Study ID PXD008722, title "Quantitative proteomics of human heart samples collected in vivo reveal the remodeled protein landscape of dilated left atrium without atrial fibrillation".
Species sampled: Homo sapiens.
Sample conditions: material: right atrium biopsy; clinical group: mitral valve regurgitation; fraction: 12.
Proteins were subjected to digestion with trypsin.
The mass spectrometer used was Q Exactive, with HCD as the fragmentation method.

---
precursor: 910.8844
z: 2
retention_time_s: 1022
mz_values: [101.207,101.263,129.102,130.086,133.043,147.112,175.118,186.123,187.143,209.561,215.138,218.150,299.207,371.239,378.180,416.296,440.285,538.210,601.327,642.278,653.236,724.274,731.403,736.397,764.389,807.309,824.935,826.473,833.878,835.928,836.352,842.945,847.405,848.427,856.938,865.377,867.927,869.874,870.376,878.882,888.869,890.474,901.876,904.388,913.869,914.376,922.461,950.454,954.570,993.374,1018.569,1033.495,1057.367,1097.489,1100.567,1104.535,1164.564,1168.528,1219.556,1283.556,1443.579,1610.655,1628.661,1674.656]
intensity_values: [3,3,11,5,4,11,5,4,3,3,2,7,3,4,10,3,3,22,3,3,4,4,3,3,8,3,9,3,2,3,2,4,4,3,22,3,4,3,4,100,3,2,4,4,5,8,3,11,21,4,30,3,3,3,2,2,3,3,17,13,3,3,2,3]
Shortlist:
* TLRETYGEM(+15.99)ADC(+57.02)C(+57.02)AK | 0.99
Calculated mass: 1819.7539 Da
Matched intensity: 62%
Bonds covered: 11 of 14
Protein's organism: Homo sapiens
Observed mass: 1819.754 Da
Cleavage: one end was not made by the enzyme
Stretches of unproven order: T1-L2, E4-T5, G7-E8
Assignments:
- 129.102: y1-H2O
- 130.086: y1-NH3
- 133.043: imm(C(cam))
- 147.112: y1
- 187.143: a2
- 215.138: b2
- 218.150: y2
- 371.239: b3
- 378.180: y3
- 538.210: y4
- 601.327: b5
- 642.278: b11 2+
- 653.236: y5
- 724.274: y6
- 736.397: a6
- 764.389: b6
- 807.309: y7-CH4SO
- 878.882: p-CH4SO 2+
- 901.876: p-H2O 2+
- 922.461: a8
- 950.454: b8
- 993.374: y9-CH4SO
- 1033.495: b9-CH4SO
- 1057.367: y9
- 1097.489: b9
- 1104.535: b10-CH4SO
- 1168.528: b10
- 1219.556: b11-CH4SO
- 1283.556: b11
- 1443.579: b12
- 1610.655: b14-CH4SO
- 1674.656: b14